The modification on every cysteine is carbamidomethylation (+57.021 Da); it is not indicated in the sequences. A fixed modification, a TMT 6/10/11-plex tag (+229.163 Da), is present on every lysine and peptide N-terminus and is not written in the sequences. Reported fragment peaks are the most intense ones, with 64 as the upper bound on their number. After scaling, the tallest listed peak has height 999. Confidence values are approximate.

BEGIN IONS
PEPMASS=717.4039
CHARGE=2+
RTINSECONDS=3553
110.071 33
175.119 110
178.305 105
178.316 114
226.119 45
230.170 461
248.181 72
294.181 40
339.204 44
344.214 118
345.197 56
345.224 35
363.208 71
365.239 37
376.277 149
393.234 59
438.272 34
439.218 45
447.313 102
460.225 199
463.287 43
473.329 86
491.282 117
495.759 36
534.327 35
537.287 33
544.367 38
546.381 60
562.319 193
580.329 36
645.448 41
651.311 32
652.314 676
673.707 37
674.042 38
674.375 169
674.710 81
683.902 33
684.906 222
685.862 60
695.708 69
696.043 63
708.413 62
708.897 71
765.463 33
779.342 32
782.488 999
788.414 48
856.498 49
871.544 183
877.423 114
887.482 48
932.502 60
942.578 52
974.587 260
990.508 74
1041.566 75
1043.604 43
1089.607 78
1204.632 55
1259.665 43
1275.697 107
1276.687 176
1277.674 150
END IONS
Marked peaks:
y1 175.119
y3 345.224
y7 782.488
y10 1041.566
b1 393.234
b3 537.287
b4 652.314
b6 877.423
b7 990.508
y7-NH3 765.463
a1 365.239
internal PQL 339.204
internal PQLV 438.272
whole tag 230.170
Best candidate: YGSDPQLVLGR 99%
Modifications: only the fixed ones | Calculated monoisotopic mass: 1432.7877 Da | Precursor error: +3.9 ppm | Intensity explained: 40% | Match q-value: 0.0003

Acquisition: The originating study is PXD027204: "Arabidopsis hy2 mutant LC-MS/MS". Organism: Arabidopsis thaliana. Conditions of this sample: strain: Col-4; material: seedlings; genotype: wild type; medium: half-strength Murashige and Skoog, 1% sucrose, agar; fraction: 5. Digestion protease: trypsin. Which instrument and fragmentation? Orbitrap Fusion Lumos and HCD.